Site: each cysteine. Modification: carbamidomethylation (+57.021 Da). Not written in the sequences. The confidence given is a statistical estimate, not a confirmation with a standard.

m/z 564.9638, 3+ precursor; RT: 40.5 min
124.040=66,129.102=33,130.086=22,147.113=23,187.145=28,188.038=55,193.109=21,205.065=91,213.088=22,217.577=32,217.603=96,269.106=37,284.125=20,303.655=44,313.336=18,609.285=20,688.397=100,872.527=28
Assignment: HMKPDPDALGSQVGLK
Certainty: good, 90%
Close rivals: none
Modifications: none
Molecular formula: C73H121N21O23S
Theoretical neutral mass: 1691.8665 Da
Matched intensity: 37%
Bonds covered: 5 of 15
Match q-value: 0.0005
Protein match: Probable bifunctional oligoribonuclease and PAP phosphatase NrnA (nrnA, Q8DTN6)
Position in protein: 22-37
Precursor neutral mass: 1691.870 Da
Identified fragments: {"y7+": 688.397, "b2+": 269.106, "y1-H2O+": 129.102, "y9+": 872.527, "y1+": 147.113, "y1-NH3+": 130.086, "int. PDA": 284.125, "b5+": 609.285}

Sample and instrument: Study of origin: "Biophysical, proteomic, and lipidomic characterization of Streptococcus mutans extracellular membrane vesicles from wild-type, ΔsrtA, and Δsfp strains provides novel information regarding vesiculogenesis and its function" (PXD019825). Taxonomy: Streptococcus mutans serotype C. Recorded for this sample: material: cytoplasmic membrane; medium: Terleckyj defined medium; genotype: wild type. The protease here was trypsin. The experiment used Q Exactive HF as its mass spectrometer.